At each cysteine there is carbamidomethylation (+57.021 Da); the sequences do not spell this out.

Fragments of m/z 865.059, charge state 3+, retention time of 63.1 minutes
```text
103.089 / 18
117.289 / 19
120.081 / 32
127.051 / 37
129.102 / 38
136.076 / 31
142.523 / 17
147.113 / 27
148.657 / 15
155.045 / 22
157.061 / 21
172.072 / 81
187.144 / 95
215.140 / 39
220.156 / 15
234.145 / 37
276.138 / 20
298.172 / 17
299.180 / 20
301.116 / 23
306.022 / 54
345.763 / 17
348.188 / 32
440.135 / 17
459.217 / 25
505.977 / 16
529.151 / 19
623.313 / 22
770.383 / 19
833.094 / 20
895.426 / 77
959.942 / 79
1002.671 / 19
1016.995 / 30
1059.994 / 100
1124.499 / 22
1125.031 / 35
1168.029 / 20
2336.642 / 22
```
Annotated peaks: Imm-F (120.081), y1-H2O (129.102), Imm-Y (136.076), y1 (147.113), b2-NH3 (155.045), b2 (172.072), y2 (234.145), y3 (348.188), y4-NH3 (459.217), y5 (623.313), y6 (770.383), y14++ (895.426), y15++ (959.942), y17++ (1059.994), y19++ (1168.029)
First choice: GNSSESIEAIREYEEEFFQNSK
Probability correct: 90%
Modified residues: none
Molecular formula: C111H165N29O43
Explained intensity: 51%
Source protein: Dynamin-like GTPase OPA1, mitochondrial (OPA1, O60313)
Position in protein: 506-527

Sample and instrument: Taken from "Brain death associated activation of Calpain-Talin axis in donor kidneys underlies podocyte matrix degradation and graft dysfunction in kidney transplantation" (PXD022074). In terms of species, the sample is from Homo sapiens. Sample details: run type: fraction series; material: kidney cortex biopsy, pooled; fraction: gel slice 09. enzyme=trypsin. Measured on Q Exactive HF.